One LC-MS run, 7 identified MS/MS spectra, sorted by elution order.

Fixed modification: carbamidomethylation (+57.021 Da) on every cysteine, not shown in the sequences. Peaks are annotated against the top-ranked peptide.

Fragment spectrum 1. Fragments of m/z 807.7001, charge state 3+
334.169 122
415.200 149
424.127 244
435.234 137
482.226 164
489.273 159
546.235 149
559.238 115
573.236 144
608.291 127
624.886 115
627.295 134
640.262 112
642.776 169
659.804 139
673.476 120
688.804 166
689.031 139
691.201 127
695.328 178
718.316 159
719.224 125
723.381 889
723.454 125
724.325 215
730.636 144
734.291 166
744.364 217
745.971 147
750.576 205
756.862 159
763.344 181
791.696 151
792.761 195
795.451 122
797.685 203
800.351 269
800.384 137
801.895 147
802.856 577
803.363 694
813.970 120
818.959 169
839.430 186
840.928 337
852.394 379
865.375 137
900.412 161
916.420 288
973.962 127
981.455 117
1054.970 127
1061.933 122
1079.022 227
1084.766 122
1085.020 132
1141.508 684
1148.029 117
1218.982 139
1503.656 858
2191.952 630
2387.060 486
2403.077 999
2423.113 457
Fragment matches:
y4: 489.273
y6 +PH: 723.381
y10^2: 659.804
y12 +GQ: 1503.656
y13^2 +T: 802.856
y14^2 +V: 852.394
y15^2 +Q: 916.420
y18 +SCL: 2191.952
b6: 718.316
y9-NH3: 1141.508
b5-NH3: 573.236
b7-NH3: 800.351
b8-H2O: 900.412
int(PHVT): 435.234
y13^2 M+1: 803.363
Best candidate: QTSCLQVTGQCQCFPHVTNR
How sure: 90%
Calculated mass: 2420.0784 Da | Cleavages seen: 8 of 19 | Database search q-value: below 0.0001

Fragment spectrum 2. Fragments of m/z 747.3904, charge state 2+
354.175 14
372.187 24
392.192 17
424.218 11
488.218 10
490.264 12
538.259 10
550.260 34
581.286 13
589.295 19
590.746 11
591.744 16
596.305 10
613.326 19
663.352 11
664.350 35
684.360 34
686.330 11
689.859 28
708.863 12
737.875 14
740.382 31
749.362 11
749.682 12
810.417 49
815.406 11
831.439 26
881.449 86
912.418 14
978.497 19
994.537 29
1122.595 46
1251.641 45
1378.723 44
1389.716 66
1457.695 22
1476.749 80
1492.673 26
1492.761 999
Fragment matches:
y3 +MNK: 392.192
y5 +SA: 550.260
y6 +I: 663.352
y7 +F: 810.417
y8 +A: 881.449
y9 +I: 994.537
y10 +Q: 1122.595
y11 +E: 1251.641
b3 +NKE: 372.187
b5 +QI: 613.326
b6 +A: 684.360
b7 +F: 831.439
b3-H2O: 354.175
b5-NH3: 596.305
Best candidate: NKEQIAFISAMNK
How sure: 99%
Calculated mass: 1492.7708 Da | Cleavages seen: 8 of 12 | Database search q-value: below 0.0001

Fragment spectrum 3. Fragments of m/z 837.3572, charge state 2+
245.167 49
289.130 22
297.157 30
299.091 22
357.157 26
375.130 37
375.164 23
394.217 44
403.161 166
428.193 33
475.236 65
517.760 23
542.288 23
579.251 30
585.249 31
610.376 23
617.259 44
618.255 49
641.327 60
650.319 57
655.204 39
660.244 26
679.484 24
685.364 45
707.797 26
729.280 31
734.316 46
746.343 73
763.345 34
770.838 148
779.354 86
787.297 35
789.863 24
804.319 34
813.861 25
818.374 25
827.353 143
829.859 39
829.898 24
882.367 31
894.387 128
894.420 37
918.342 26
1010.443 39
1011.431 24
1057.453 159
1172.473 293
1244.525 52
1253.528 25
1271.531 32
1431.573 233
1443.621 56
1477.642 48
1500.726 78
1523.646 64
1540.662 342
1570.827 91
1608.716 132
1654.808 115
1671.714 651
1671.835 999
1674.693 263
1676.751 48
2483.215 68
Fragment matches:
y5: 650.319
y6 +E: 779.354
y7 +D: 894.387
y8 +Y: 1057.453
y9 +D: 1172.473
y10 +V: 1271.531
y11 +C: 1431.573
b3 +LEC: 403.161
b5 +VD: 617.259
y10-H2O: 1253.528
a3: 375.164
int(CVD): 375.130
Best candidate: LECVDYDECLTEK
How sure: 99%
Calculated mass: 1672.6960 Da | Cleavages seen: 7 of 12 | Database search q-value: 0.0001
Another precursor seems to contribute: MPQASFQEM[Oxidation]GGMVDK/2 at m/z 836.36, with b3 357.157, b4 428.193, y8 882.367, y11 1244.525, y13 1443.621

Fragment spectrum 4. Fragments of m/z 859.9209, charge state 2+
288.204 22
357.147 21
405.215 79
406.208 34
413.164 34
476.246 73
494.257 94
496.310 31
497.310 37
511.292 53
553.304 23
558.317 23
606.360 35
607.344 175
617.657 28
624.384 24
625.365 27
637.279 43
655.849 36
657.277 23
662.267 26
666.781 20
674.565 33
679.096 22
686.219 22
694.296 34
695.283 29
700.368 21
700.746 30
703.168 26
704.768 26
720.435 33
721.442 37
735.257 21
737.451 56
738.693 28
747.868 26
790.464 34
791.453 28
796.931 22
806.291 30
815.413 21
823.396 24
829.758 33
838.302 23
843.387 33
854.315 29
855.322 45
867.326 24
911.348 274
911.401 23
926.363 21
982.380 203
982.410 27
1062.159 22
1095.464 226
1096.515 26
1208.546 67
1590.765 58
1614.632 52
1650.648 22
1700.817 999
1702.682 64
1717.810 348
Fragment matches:
y6: 637.279
y7 +G: 694.296
y8 +C: 854.315
y9 +G: 911.348
y10 +A: 982.380
y11 +L: 1095.464
y12 +L: 1208.546
y16: 1590.765
b5: 511.292
b6 +L: 624.384
b7 +L: 737.451
b5-NH3: 494.257
b6-H2O: 606.360
b6-NH3: 607.344
b7-NH3: 720.435
b8-NH3: 791.453
int(PITAL): 496.310
Best candidate: QPITALLAGCGGGSCTR
How sure: 99%
Calculated mass: 1717.8240 Da | Cleavages seen: 8 of 16 | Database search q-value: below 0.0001

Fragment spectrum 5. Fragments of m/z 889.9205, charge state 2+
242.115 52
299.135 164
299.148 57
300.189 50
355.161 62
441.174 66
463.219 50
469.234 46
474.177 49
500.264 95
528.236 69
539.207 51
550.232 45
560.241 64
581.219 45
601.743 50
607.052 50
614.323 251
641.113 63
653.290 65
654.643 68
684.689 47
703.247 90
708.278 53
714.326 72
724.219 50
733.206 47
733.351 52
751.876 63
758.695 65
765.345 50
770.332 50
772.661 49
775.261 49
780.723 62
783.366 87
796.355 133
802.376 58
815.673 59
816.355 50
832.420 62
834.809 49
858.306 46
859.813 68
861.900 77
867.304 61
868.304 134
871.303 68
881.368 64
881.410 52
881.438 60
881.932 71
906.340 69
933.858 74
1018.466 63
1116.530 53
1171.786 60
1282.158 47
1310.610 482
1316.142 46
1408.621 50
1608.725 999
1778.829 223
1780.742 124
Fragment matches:
y6: 733.351
y7 +V: 832.420
y9 +DA: 1018.466
y12 +ENF: 1408.621
b3 +TVV: 300.189
b5 +AE: 500.264
b6 +N: 614.323
precursor-NH3^2: 881.410
Best candidate: TVVAENFDAVVNEEDK
How sure: 90%
Calculated mass: 1777.8370 Da | Cleavages seen: 7 of 15 | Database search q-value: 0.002 | From protein: Protein disulfide-isomerase (PDIA3, A0A673Y4C0)

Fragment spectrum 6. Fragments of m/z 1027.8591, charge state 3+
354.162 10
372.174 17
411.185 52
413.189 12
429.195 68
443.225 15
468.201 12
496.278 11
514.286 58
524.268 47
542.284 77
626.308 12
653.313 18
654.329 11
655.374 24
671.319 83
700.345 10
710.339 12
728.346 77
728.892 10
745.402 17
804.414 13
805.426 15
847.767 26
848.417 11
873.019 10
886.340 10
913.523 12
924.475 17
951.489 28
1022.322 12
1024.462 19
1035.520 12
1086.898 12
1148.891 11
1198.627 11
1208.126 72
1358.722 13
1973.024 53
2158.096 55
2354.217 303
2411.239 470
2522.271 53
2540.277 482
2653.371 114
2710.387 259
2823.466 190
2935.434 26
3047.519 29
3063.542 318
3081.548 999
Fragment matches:
y11^2: 655.374
y16^2: 951.489
y17 +A: 1973.024
y19 +NA: 2158.096
y21 +PV: 2354.217
y22 +G: 2411.239
y23 +E: 2540.277
y24 +I: 2653.371
y25 +G: 2710.387
y26 +L: 2823.466
b3 +EEL: 372.174
b4 +G: 429.195
b5 +I: 542.284
b6 +E: 671.319
b7 +G: 728.346
b9 +PV: 924.475
b27: 2935.434
y4-NH3: 443.225
y23-H2O: 2522.271
b3-H2O: 354.162
b4-H2O: 411.185
b5-H2O: 524.268
b6-H2O: 653.313
b7-H2O: 710.339
a5: 514.286
precursor: 3081.548
Best candidate: EELGIEGPVNAAFVCADHHIVHIIQGQK
How sure: 90%
Calculated mass: 3080.5502 Da | Cleavages seen: 11 of 27 | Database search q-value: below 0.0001 | From protein: Hemopexin (hpxb, A0A674EBN8)

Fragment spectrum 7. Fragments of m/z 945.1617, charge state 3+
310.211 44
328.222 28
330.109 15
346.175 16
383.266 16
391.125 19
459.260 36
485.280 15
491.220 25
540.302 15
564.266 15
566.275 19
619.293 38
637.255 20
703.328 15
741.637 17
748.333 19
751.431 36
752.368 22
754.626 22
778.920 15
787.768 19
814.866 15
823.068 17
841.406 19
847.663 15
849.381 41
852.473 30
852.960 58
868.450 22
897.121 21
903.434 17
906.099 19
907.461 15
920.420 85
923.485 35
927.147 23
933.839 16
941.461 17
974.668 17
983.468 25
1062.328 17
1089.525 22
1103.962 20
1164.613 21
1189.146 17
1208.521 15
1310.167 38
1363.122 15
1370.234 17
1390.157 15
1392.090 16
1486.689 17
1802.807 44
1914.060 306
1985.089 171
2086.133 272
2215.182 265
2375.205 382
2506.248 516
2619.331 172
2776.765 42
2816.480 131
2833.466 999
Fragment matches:
y6: 751.431
y8 +GD: 923.485
y10 +LQ: 1164.613
y17: 1914.060
y18 +A: 1985.089
y19 +T: 2086.133
y20 +E: 2215.182
y21 +C: 2375.205
y22 +M: 2506.248
y23 +L: 2619.331
y23^2: 1310.167
y24^3 +T: 907.461
b3 +LTL: 328.222
b4 +M: 459.260
b5 +C: 619.293
b6 +E: 748.333
b7 +T: 849.381
b8 +A: 920.420
b3-H2O: 310.211
precursor: 2833.466
int(CET): 391.125
int(PLTLD): 540.302
Best candidate: LTLMCETAPLPLTLDLQGDLESFKK
How sure: 90%
Calculated mass: 2832.4653 Da | Cleavages seen: 11 of 24 | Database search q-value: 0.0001

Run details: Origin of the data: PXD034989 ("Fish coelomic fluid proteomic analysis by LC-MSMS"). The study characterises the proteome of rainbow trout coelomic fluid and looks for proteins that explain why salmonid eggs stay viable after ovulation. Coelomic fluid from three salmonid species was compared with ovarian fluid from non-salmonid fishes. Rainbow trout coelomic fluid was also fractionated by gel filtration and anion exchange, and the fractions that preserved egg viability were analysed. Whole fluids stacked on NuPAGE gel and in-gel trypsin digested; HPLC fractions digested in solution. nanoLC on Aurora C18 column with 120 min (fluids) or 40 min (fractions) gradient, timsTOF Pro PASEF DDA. The protein sample was treated with trypsin for digestion. Recorded on timsTOF Pro.